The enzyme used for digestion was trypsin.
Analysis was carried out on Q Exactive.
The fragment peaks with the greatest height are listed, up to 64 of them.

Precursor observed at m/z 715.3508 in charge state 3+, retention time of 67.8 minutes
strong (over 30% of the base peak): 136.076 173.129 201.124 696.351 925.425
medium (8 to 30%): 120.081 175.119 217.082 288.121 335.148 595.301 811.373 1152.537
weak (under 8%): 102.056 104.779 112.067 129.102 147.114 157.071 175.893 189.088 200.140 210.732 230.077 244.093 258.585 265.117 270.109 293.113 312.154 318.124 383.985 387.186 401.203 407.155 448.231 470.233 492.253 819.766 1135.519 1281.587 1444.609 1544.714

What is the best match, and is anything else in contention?
SIISEAVYENLNDTFIC(+57.02)R (prob. 99%)

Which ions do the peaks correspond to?
imm. E = 102.06, imm. F = 120.08, imm. Y = 136.08, a2 = 173.13, y1 = 175.12, int(SE-28) = 189.09, b2 = 201.12, int(SE) = 217.08, int(ND) = 230.08, int(EN) = 244.09, int(YE-28) = 265.12, int(YE) = 293.11, y2-17 = 318.12, y2 = 335.15, int(SEAV) = 387.19, int(ISEA) = 401.20, int(YEN) = 407.16, y3 = 448.23, y4 = 595.30, y5 = 696.35, y6 = 811.37, y7 = 925.43, y9-17 = 1135.52, y9 = 1152.54, y10 = 1281.59

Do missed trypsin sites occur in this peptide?
No missed cleavages.

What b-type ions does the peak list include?
b2.